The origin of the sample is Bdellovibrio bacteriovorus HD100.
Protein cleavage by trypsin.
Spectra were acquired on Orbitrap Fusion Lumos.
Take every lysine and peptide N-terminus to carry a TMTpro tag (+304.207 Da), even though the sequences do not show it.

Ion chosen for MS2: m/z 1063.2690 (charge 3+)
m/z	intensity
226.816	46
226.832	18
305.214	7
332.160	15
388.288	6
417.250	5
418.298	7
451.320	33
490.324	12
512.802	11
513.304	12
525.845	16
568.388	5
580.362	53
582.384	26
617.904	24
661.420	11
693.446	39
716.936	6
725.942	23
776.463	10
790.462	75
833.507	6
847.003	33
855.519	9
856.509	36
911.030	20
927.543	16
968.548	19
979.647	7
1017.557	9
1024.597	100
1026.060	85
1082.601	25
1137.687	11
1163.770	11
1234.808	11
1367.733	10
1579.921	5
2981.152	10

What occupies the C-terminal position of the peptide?
Lysine, K.

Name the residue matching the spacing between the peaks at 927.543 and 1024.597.
The separation is 97.054, consistent with proline (P) at residue mass 97.053.

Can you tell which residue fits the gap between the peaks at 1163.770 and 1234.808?
It works out to 71.038, which fits alanine (A) (residue mass 71.037).

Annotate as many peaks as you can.
451.32 y1; 580.36 y2; 693.45 y3; 856.51 y4; 927.54 y5; 1024.60 y6; 512.80 y6++; 1137.69 y7; 1367.73 y9; 418.30 b1; 979.65 b3; 490.32 b3++; 525.85 b4++; 1163.77 b5; 582.38 b5++; 1234.81 b6; 617.90 b6++; 661.42 b7++; 725.94 b8++; 1579.92 b9; 790.46 b9++; 847.00 b10++; 911.03 b11++; 968.55 b12++; 1026.06 b13++; 1082.60 b14++; 716.94 b8-H2O++; 1017.56 b13-NH3++; 332.16 int PAY; 305.21 cleaved tag; 513.30 y6++ isotope

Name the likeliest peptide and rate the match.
{"LKEALASEELQDDLPAYIEK": 0.99}

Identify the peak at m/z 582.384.
Peak m/z 582.384 -> b5++: the first 5 residues (LKEAL), charge 2+.